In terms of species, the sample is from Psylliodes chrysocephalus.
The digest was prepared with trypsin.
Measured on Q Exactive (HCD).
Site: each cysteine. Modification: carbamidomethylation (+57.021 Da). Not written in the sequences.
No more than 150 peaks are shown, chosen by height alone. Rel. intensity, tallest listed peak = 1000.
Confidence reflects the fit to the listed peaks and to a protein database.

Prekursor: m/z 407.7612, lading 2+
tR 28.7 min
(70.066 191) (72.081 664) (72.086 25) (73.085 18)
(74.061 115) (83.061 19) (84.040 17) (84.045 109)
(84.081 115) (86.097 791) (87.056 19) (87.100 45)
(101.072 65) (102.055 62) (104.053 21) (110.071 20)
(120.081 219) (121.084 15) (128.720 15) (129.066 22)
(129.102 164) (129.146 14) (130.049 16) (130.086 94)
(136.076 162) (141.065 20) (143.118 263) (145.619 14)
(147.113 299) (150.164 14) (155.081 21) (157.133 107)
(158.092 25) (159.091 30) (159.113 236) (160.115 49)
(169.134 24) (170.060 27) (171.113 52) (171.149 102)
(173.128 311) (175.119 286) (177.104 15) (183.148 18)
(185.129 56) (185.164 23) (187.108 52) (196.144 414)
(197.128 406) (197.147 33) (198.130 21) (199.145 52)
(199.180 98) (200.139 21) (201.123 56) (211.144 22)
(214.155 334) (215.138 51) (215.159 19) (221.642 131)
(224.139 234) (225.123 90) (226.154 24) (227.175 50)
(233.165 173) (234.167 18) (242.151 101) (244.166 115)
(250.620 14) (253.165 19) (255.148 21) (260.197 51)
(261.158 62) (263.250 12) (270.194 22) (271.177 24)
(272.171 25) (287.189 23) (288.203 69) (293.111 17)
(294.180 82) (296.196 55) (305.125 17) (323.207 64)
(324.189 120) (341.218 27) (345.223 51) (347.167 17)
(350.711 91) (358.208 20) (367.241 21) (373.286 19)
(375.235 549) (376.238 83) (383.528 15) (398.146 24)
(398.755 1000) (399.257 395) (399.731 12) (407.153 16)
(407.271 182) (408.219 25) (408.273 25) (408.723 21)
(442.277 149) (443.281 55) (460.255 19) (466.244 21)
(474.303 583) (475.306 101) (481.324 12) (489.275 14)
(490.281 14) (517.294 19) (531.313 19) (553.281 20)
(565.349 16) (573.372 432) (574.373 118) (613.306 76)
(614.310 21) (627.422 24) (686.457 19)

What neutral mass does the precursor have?
With 1.00728 as the proton mass, (m/z − 1.00728) × 2 = 813.508 Da.

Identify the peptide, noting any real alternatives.
QLVVSIR
Confidence: 99%

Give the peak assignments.
immonium V (72.081); immonium V isotope (73.085); immonium Q-NH3 (84.045); immonium L/I (86.097); immonium L/I isotope (87.100); a1 (101.072); y1-NH3 (158.092); int. VS-CO (159.113); int. VS-CO isotope (160.115); int. VV-CO (171.149); int. SI-CO (173.128); y1 (175.119); int. VS (187.108); int. VV (199.145); int. SI (201.123); a2 (214.155); a2 isotope (215.159); b2-H2O (224.139); b2-NH3 (225.123); b2 (242.151); y2-H2O (270.194); y2-NH3 (271.177); y5++ (287.189); y2 (288.203); b3-H2O (323.207); b3-NH3 (324.189); b3 (341.218); y3-NH3 (358.208); y3 (375.235); y3 isotope (376.238); parent-H2O++ (398.755); int. LVVS (399.257); y4 (474.303); y4 isotope (475.306); y5 (573.372); y5 isotope (574.373); y6 (686.457)